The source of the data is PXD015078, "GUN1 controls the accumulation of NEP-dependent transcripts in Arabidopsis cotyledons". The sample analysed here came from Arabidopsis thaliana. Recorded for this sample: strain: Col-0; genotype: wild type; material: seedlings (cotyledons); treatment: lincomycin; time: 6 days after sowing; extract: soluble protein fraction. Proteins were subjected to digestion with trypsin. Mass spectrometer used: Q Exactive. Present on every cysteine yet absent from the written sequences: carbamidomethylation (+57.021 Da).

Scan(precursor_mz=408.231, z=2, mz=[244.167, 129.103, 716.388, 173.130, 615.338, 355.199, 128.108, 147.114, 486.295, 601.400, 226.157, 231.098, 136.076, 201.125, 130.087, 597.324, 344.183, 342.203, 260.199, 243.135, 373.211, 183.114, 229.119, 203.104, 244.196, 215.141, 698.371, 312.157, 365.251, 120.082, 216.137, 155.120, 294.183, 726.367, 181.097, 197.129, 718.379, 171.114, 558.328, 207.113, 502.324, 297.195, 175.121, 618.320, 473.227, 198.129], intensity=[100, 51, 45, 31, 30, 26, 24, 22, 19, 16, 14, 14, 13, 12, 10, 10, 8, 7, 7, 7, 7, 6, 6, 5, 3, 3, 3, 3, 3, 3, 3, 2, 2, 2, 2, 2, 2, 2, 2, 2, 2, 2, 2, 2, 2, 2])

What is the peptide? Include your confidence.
{"VTEIEPK": 0.99}

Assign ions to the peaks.
y2+ (244.167), y1-H2O+ (129.103), y6+ (716.388), a2+ (173.130), y5+ (615.338), y3-H2O+ (355.199), y1+ (147.114), y4+ (486.295), y2-H2O+ (226.157), int(TE) (231.098), b2+ (201.125), y1-NH3+ (130.087), y5-H2O+ (597.324), int(TEI) (344.183), int(EI) (243.135), y3+ (373.211), b2-H2O+ (183.114), int(TE-CO) (203.104), int(EI-CO) (215.141), y6-H2O+ (698.371), b3-H2O+ (312.157), int(TEIE) (473.227)

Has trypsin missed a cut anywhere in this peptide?
Count: 0.

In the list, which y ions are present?
y1, y2, y3, y4, y5 and y6.

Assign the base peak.
m/z 244.167 is labelled y2+, which refers to the last 2 residues (PK), charge 1+.

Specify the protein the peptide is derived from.
UMP-CMP kinase 3 (UMK3, O04905), residues 112 to 118 (shared; other genes: 3).